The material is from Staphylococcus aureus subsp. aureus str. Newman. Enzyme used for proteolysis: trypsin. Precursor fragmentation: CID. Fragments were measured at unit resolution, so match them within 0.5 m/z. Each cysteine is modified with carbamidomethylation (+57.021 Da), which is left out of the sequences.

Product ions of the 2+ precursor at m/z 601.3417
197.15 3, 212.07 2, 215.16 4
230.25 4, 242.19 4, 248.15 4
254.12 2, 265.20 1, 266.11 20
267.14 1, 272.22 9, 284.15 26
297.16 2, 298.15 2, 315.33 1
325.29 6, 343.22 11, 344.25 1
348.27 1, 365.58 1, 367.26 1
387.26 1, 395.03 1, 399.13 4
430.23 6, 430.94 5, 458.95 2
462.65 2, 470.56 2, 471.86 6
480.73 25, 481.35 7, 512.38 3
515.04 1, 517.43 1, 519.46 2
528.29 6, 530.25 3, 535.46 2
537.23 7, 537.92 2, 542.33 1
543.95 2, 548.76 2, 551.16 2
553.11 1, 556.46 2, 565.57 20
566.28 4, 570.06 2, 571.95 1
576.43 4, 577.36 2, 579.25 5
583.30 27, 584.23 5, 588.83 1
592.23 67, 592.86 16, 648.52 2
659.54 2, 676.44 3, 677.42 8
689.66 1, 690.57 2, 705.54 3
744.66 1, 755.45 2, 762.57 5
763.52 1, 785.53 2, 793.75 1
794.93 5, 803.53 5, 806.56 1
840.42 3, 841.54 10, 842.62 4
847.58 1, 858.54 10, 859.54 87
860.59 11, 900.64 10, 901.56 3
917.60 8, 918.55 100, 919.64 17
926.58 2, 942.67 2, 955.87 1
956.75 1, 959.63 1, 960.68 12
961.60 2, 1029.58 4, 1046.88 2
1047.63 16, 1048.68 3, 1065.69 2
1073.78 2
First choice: AGLTPNK[Label:13C(6)15N(2)]LDEK[Label:13C(6)15N(2)]
Assignment confidence: confident, 99%
PTMs: a heavy SILAC label on K7 and a heavy SILAC label on K11; Molecular formula: C39[13C]12H88N10[15N]4O18; Calculated monoisotopic mass: 1200.6685 Da; Precursor mass error: +0.3 ppm; Intensity explained: 63%; Backbone bonds with an ion: 7 of 10; Organism: Staphylococcus aureus; Measured neutral mass: 1200.669 Da; Order not fixed by the main ion series: A1-L3, N6-K7
Identified fragments: 242.19 = b3, 266.11 = y2-H2O, 284.15 = y2, 343.22 = b4, 399.13 = y3, 480.73 = y8++, 512.38 = y4, 592.23 = prec-H2O++, 690.57 = b7, 762.57 = y6, 763.52 = y6 iso1, 803.53 = b8, 841.54 = y7-H2O, 842.62 = y7-H2O iso1, 859.54 = y7, 860.59 = y7 iso1, 900.64 = b9-H2O, 918.55 = b9, 919.64 = b9 iso1, 960.68 = y8, 961.60 = y8 iso1, 1029.58 = b10-H2O, 1047.63 = b10, 1048.68 = b10 iso1